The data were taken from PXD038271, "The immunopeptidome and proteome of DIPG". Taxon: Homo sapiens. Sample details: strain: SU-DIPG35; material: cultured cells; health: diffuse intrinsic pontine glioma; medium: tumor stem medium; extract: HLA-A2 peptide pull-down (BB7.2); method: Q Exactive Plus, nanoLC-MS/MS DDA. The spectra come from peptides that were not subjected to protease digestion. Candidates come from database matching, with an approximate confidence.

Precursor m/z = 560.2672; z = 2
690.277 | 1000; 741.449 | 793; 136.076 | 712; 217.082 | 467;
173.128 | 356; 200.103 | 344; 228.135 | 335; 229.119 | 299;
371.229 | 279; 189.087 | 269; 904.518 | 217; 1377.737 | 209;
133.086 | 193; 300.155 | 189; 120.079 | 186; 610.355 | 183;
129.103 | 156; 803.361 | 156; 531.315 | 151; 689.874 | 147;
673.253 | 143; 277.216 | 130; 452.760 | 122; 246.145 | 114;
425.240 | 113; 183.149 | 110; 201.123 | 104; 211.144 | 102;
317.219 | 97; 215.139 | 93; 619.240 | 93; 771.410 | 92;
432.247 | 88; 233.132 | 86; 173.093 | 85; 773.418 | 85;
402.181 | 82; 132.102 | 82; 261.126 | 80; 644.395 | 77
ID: M[Oxidation]LDENAIAQV
Confidence: 99%
Modified residues: oxidation on M1
Molecular formula: C46H78N12O18S
Calculated mass: 1118.5278 Da
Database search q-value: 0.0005
Organism: Homo sapiens
Measured neutral mass: 1118.520 Da
Peak annotations:
m/z 246.145: y2
m/z 261.126: b2
m/z 619.240: b5
m/z 690.277: b6
m/z 803.361: b7
m/z 228.135: y2-18
m/z 229.119: y2-17
m/z 300.155: y3-17
m/z 673.253: b6-17
m/z 233.132: a2
Likely co-fragmented peptide: SEYPIVDGKL, charge 2, m/z 560.80; its peaks: y1 132.102, b2 217.082, y3 317.219, y4 432.247, y5 531.315, y6 644.395, y7 741.449, y8 904.518